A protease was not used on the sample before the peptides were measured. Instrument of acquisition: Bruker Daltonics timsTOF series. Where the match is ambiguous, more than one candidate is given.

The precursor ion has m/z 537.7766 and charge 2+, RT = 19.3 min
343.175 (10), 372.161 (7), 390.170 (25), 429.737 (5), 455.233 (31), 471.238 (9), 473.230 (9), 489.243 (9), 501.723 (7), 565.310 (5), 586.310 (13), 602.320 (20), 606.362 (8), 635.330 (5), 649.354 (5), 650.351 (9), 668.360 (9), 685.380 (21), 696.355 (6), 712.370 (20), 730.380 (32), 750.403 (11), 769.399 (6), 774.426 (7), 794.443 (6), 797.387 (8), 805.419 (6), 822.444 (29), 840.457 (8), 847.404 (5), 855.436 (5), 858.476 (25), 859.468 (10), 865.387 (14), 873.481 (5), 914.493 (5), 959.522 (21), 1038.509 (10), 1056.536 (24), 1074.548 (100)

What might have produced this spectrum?
DTKQLVHSF (near certain)

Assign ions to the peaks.
y3-18 372.16, y3 390.17, y7(2+) 429.74, b8(2+) 455.23, y4-18 471.24, b4 473.23, y4 489.24, b5 586.31, y5 602.32, b6-17 668.36, b6 685.38, y6-18 712.37, y6 730.38, a7 794.44, b7-17 805.42, b7 822.44, y7-18 840.46, y7 858.48, y7 M+1 859.47, y8 959.52, parent 1074.55